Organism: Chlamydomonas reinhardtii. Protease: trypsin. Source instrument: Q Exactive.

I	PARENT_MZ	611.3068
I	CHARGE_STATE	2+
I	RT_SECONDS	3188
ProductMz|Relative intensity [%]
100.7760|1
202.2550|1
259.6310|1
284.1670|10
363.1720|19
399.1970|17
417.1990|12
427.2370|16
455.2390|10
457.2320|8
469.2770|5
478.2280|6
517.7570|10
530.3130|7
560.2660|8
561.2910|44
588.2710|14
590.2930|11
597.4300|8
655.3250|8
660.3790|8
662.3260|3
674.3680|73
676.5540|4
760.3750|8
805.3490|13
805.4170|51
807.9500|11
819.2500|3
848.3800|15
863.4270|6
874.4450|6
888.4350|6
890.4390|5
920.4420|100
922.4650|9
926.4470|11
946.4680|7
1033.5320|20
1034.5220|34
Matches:
- TSLDMLDLDAK (very high)
Molecular formula: C51H88N12O20S | Mass error: +2.6 ppm | Matched intensity: 50% | Cleavages seen: 5 of 10 | Source protein: Uncharacterized protein (CHLRE_10g424550v5, A8ICA5) | Position in protein: 202-212 | Neutral mass: 1220.599 Da | Order taken from the database: T1-S2, D7-K11
Annotation: 561.2910 [y5], 674.3680 [y6], 805.4170 [y7], 920.4420 [y8], 1033.5320 [y9], 417.1990 [b4], 457.2320 [internal-LDLD]